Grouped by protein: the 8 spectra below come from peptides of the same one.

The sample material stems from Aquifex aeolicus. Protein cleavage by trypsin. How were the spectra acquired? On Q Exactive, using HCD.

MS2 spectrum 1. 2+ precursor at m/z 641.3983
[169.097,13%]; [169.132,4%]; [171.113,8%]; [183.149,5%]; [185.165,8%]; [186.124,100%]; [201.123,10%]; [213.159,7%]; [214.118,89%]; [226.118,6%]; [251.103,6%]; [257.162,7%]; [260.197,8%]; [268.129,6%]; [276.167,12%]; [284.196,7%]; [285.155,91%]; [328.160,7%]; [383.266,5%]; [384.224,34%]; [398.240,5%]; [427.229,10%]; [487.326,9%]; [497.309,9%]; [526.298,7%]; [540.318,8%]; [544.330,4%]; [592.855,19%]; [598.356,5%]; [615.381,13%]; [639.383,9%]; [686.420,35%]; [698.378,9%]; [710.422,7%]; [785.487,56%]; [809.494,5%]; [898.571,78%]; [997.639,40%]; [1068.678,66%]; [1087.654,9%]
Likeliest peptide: NVAVIVAQQVLK, probability 99%
Annotated peaks: 171.113: VA internal, 185.165: VI-CO internal, 186.124: a2, 213.159: VI internal, 214.118: b2, 257.162: a3, 260.197: y2, 268.129: b3-NH3, 284.196: AVI internal, 285.155: b3, 328.160: AQQ internal, 383.266: VAVI internal, 384.224: b4, 427.229: VAQQ internal, 487.326: y4, 497.309: b5, 598.356: y5-NH3, 615.381: y5, 686.420: y6, 785.487: y7, 898.571: y8, 997.639: y9, 1068.678: y10

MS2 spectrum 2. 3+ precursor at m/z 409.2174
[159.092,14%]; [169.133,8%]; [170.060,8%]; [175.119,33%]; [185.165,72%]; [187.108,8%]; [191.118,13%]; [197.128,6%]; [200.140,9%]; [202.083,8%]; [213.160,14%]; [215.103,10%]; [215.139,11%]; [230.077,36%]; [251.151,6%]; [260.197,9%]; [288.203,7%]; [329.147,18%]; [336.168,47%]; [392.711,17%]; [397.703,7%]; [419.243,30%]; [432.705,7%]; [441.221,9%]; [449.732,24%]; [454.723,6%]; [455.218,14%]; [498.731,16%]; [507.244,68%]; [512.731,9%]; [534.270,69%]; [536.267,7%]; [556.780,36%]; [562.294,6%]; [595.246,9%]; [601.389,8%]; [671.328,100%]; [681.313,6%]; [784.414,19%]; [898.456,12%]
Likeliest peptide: LVDNLHDMLR, probability 99%
Annotated peaks: 175.119: y1, 185.165: a2, 187.108: VD-CO internal, 202.083: DN-CO internal, 213.160: b2, 215.103: VD internal, 230.077: DN internal, 251.151: LH internal, 288.203: y2, 329.147: VDN internal, 336.168: y5 2+, 392.711: y6 2+, 419.243: y3, 441.221: y7-NH3 2+, 449.732: y7 2+, 498.731: y8-NH3 2+, 507.244: y8 2+, 534.270: y4, 556.780: y9 2+, 671.328: y5, 784.414: y6, 898.456: y7

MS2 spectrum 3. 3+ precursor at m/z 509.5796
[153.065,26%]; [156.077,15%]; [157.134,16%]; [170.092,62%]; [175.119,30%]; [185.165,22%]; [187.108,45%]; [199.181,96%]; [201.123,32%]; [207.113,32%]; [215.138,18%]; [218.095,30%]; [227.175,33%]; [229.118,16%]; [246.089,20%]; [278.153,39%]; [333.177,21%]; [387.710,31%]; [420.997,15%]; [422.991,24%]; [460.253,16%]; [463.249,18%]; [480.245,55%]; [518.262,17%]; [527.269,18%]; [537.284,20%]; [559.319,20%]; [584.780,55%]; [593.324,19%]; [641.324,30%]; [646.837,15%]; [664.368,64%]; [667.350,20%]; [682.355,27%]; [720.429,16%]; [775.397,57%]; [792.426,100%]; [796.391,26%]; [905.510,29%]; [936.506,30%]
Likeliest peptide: NMIDEKEFEIMK, probability 99%
Annotated peaks: 218.095: a2, 246.089: b2, 278.153: y2, 518.262: y8-H2O 2+, 527.269: y8 2+, 584.780: y9 2+, 641.324: y10 2+, 667.350: y5, 796.391: y6
Further peaks fit a co-eluting peptide: LLQAIFGEK [z=2] - 227.175: b2, 333.177: y3, 480.245: y4, 664.368: y6, 792.426: y7, 905.510: y8

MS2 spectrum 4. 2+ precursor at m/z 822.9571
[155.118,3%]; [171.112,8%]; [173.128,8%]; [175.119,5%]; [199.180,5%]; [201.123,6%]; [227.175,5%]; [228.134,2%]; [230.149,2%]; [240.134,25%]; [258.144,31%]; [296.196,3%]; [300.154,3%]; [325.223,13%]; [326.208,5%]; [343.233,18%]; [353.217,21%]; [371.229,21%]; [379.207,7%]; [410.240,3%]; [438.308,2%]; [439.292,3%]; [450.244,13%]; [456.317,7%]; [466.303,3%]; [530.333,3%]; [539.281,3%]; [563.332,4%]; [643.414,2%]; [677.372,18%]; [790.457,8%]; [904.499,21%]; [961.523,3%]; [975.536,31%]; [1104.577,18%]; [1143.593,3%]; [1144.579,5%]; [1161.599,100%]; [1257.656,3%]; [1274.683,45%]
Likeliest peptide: IGSILGEANINIAGFR, probability 99%
Annotated peaks: 171.112: b2, 173.128: SI-CO internal, 175.119: y1, 199.180: IL-CO internal, 201.123: SI internal, 227.175: IL internal, 228.134: NI internal, 230.149: a3, 240.134: b3-H2O, 258.144: b3, 300.154: LGE internal, 343.233: a4, 353.217: b4-H2O, 371.229: b4, 379.207: y3, 450.244: y4, 466.303: b5-H2O, 563.332: y5, 677.372: y6, 790.457: y7, 904.499: y8, 975.536: y9, 1104.577: y10, 1143.593: y11-H2O, 1144.579: y11-NH3, 1161.599: y11, 1257.656: y12-NH3, 1274.683: y12

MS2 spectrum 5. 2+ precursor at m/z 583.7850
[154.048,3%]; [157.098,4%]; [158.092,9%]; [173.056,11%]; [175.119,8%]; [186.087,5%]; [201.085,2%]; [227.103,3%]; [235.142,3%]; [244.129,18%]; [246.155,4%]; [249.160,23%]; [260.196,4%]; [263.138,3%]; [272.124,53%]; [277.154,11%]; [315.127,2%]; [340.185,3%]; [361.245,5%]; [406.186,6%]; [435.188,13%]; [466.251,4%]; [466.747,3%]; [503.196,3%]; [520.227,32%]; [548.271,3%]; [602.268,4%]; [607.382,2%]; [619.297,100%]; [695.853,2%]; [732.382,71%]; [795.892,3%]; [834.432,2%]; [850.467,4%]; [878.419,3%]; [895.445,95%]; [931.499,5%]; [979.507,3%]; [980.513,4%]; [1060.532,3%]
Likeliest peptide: DGVYIVNC[+57.0215]AR, probability 99%
Annotated peaks: 157.098: GV internal, 158.092: y1-NH3, 173.056: b2, 175.119: y1, 235.142: VY-CO internal, 244.129: a3, 246.155: y2, 249.160: YI-CO internal, 263.138: VY internal, 272.124: b3, 277.154: YI internal, 406.186: y3, 435.188: b4, 520.227: y4, 548.271: b5, 602.268: y5-NH3, 619.297: y5, 732.382: y6, 878.419: y7-NH3, 895.445: y7

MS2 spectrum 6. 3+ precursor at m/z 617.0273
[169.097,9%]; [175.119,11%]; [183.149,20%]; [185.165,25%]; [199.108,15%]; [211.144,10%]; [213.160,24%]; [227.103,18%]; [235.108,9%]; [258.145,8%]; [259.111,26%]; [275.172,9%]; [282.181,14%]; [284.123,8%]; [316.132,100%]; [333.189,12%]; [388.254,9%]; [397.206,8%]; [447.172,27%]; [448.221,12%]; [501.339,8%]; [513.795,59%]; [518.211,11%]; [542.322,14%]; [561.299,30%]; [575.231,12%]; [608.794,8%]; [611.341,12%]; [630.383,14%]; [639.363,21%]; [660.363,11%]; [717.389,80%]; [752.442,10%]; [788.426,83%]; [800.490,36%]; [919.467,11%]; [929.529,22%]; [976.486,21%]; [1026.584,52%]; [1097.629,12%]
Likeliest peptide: VLITDPIAPEGIELLQK, probability 99%
Annotated peaks: 185.165: a2, 213.160: b2, 258.145: y2-NH3, 275.172: y2, 282.181: PIA internal, 284.123: PEG internal, 388.254: y3, 397.206: DPIA internal, 501.339: y4, 513.795: y9 2+, 542.322: b5, 630.383: y5, 800.490: y7, 929.529: y8, 1026.584: y9, 1097.629: y10

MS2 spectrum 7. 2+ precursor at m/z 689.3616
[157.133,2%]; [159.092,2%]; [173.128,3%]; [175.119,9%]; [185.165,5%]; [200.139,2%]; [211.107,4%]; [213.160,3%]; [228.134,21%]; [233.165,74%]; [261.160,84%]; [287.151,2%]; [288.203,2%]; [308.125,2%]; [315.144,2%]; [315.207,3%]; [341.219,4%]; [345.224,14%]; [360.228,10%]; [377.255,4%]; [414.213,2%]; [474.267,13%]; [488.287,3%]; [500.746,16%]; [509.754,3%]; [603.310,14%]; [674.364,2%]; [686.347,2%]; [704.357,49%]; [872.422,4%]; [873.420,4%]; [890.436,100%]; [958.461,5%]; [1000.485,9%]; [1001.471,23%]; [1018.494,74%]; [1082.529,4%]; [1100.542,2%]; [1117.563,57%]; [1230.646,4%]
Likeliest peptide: FLVQWTEEGIR, probability 99%
Annotated peaks: 159.092: imm W, 175.119: y1, 185.165: LV-CO internal, 200.139: VQ-CO internal, 213.160: LV internal, 228.134: VQ internal, 233.165: a2, 261.160: b2, 287.151: QW-CO internal, 288.203: y2, 315.144: QW internal, 341.219: LVQ internal, 345.224: y3, 360.228: b3, 414.213: VQW internal, 474.267: y4, 488.287: b4, 500.746: y8-H2O 2+, 509.754: y8 2+, 603.310: y5, 674.364: b5, 686.347: y6-H2O, 704.357: y6, 872.422: y7-H2O, 873.420: y7-H2O M+1, 890.436: y7, 1000.485: y8-H2O, 1001.471: y8-NH3, 1018.494: y8, 1100.542: y9-NH3, 1117.563: y9, 1230.646: y10

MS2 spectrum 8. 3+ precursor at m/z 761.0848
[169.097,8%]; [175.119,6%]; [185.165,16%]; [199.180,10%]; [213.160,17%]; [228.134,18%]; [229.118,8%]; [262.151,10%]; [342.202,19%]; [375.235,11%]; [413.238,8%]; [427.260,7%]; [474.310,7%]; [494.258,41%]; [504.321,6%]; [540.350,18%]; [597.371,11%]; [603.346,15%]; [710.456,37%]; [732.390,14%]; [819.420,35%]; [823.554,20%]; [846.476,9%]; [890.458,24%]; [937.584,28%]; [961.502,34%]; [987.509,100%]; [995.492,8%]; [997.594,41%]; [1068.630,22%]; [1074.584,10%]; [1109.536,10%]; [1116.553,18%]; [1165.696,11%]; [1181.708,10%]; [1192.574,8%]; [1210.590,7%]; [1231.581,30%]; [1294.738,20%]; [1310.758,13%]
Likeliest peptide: KGGIAIGILNLDEPASEEVLSR, probability 99%
Annotated peaks: 169.097: b2-NH3, 175.119: y1, 228.134: LN internal, 229.118: LD internal, 262.151: y2, 375.235: y3, 494.258: y9 2+, 540.350: b6, 597.371: b7, 603.346: y5, 710.456: b8, 732.390: y6, 819.420: y7, 890.458: y8, 937.584: b10, 987.509: y9, 1116.553: y10, 1165.696: b12, 1231.581: y11, 1294.738: b13
Further peaks fit a co-eluting peptide: LVEIAPSLILTPEK [z=2] - 213.160: b2, 342.202: b3, 997.594: y9, 1068.630: y10, 1181.708: y11, 1310.758: y12

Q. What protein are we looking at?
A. D-3-phosphoglycerate dehydrogenase (serA, O67741).

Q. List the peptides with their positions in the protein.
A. VLITDPIAPEGIELLQK (4-20), LVDNLHDMLR (186-195), NMIDEKEFEIMK (212-223), DGVYIVNCAR (224-233), NVAVIVAQQVLK (297-308), FLVQWTEEGIR (345-355), IGSILGEANINIAGFR (476-491), KGGIAIGILNLDEPASEEVLSR (497-518).

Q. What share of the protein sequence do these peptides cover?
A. Together they cover 110 out of 533 residues (21%).